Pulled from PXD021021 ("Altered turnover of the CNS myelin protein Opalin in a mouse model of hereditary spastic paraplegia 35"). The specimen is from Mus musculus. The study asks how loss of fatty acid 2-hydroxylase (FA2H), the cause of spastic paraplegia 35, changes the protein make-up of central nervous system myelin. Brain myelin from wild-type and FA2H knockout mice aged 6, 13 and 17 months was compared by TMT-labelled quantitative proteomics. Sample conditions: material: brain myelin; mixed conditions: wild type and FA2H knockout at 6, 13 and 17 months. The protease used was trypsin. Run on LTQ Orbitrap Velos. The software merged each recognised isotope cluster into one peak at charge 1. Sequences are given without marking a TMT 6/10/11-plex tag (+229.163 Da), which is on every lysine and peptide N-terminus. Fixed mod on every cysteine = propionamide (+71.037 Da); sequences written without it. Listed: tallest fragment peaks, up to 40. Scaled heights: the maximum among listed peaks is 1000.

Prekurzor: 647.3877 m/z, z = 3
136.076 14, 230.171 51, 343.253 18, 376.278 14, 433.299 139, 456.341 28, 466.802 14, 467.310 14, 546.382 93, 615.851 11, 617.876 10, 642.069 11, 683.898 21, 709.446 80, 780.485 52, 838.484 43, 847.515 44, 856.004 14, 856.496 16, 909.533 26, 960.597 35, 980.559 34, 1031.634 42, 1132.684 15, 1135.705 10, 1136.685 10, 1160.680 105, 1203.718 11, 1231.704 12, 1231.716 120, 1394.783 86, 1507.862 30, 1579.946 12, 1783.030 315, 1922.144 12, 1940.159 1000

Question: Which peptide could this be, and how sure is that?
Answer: MKEIAEAYLGK [confident, 99%]

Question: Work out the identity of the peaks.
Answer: 376.278 [y1] | 433.299 [y2] | 546.382 [y3] | 709.446 [y4] | 780.485 [y5] | 909.533 [y6] | 980.559 [y7] | 1579.946 [y10] | 847.515 [b3] | 960.597 [b4] | 1031.634 [b5] | 1160.680 [b6] | 1231.716 [b7] | 1394.783 [b8] | 1507.862 [b9] | 1132.684 [a6] | 1203.718 [a7] | 1940.159 [precursor] | 136.076 [Imm-Y] | 230.171 [cleaved tag]

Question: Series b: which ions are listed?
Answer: b3, b4, b5, b6, b7, b8 and b9.

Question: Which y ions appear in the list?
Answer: y1, y2, y3, y4, y5, y6, y7 and y10.